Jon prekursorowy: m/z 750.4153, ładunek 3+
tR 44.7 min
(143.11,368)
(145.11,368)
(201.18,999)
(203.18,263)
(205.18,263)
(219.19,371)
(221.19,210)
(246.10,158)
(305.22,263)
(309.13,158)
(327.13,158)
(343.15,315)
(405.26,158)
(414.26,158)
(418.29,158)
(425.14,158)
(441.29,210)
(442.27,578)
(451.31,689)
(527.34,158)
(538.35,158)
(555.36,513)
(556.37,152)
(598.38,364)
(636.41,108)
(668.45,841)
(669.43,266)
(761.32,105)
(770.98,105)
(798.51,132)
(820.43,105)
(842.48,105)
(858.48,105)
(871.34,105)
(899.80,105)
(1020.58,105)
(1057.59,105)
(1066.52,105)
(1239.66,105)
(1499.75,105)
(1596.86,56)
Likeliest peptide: [+304.2054]-HLIPMNPNDDSLFK[+304.2054] 99%
Calculated monoisotopic mass: 2248.2135 Da
Precursor error: +4.7 ppm
Intensity explained: 35%
From protein: Plastin-1 (PLS1, Q14651)
Position in protein: 144-157
Taxon: Homo sapiens
Neutral mass: 2248.224 Da
Ion assignments: y1 451.31, y2 598.38, y4 798.51, y8 1239.66, b1 442.27, b2 555.36, b3 668.45, int. PMN 343.15

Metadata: Source organism: Homo sapiens. Recorded for this sample: strain: Calu-3; material: cells. Proteolysis was carried out with trypsin. Spectra were acquired on TripleTOF 5600.